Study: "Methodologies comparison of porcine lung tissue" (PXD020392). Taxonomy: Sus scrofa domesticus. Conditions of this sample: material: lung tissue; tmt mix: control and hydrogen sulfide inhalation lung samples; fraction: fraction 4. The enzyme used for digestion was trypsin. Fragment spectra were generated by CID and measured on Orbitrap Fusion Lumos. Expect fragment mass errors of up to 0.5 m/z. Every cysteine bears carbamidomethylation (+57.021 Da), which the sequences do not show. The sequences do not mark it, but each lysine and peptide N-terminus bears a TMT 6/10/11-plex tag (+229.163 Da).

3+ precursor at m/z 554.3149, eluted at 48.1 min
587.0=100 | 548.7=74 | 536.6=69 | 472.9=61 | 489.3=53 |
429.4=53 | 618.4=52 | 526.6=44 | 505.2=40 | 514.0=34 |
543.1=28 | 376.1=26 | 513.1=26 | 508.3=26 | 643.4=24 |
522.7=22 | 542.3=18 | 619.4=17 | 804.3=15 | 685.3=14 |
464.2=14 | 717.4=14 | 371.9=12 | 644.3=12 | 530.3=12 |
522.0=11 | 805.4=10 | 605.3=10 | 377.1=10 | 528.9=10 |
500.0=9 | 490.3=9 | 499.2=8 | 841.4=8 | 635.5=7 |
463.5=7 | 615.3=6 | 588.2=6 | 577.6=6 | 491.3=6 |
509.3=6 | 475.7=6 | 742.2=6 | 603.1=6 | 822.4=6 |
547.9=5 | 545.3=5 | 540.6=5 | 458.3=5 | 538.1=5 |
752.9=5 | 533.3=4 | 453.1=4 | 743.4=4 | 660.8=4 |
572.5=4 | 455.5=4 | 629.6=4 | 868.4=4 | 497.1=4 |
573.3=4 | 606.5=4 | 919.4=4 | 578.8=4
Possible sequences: {"VFEHDSVELK": "99%"}
PTMs: only the fixed ones; Share of listed intensity explained: 45%; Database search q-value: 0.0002
Annotation: y_1+ 376.1 | y_2+ 489.3 | y_3+ 618.4 | y_4+ 717.4 | y_5+ 804.3 | y_6+ 919.4 | y_7++ 528.9 | b_3+ 605.3 | b_4++ 371.9 | b_5++ 429.4 | b_6++ 472.9 | b_7++ 522.7 | b_8++ 587.0 | b_9++ 643.4 | b_2-H2O+ 458.3 | y_2+ isotope 490.3 | b_3+ isotope 606.5 | y_3+ isotope 619.4